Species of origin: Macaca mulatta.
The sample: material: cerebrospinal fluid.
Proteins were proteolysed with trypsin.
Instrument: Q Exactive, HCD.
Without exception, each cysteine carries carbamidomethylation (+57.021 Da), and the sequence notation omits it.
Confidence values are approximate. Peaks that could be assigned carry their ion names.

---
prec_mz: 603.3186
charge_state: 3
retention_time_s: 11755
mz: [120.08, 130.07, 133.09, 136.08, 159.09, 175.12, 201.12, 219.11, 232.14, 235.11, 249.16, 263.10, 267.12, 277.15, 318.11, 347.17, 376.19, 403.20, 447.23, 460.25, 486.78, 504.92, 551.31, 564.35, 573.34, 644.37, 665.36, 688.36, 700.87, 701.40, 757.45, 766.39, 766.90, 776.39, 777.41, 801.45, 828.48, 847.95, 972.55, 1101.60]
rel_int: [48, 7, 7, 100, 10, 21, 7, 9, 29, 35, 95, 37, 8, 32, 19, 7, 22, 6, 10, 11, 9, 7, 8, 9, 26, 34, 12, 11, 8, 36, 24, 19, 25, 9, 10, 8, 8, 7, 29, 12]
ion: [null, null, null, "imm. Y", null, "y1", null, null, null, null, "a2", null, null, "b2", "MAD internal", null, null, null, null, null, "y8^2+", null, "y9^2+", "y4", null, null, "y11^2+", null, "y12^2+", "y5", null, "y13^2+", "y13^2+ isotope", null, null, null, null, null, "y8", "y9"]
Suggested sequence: IYMADLESALHYILR - 99%
PTMs: none; Elemental formula: C83H130N20O23S; Explained intensity: 52%; Cleavages seen: 8 of 14; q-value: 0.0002; Observed mass: 1806.934 Da; Order taken from the database: I1-Y2, D5-L6, S8-L10, Y12-L14